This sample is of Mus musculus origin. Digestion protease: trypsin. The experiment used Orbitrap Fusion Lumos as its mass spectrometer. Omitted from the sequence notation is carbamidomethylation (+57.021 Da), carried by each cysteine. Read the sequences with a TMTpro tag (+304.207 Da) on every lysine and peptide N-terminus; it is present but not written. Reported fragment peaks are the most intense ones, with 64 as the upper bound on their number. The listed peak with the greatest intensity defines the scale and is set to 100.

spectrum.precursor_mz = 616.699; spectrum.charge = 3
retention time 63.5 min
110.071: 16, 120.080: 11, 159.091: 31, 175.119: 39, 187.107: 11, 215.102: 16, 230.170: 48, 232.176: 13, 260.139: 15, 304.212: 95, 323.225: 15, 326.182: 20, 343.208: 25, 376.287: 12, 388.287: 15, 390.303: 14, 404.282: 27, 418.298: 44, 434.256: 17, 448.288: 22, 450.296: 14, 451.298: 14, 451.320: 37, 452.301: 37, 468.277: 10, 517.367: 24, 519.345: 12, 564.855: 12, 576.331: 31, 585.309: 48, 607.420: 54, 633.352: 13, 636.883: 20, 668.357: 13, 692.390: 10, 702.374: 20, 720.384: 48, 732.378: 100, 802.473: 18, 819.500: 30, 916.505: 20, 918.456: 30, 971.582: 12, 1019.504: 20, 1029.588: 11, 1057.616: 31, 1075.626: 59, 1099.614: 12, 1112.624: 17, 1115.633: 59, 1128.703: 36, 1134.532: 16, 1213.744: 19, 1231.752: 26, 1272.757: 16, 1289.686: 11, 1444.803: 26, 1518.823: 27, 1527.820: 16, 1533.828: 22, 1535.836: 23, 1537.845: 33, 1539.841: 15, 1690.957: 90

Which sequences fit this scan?
VGDGSPVLPDKR [0.99]

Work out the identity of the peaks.
304.212: y2 2+ | 607.420: y2 | 720.384: b5 | 175.119: y1 | 1128.703: y7 | 576.331: b3 | 819.500: y4 | 404.282: b1 | 1444.803: y11 | 916.505: b7 | 702.374: b5-H2O | 636.883: y9 2+ | 802.473: y4-NH3 | 1272.757: y9 | 633.352: b4 | 564.855: y7 2+ | 376.287: a1 | 1029.588: b8 | 692.390: a5

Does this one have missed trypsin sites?
Count: 1. Location: after K11.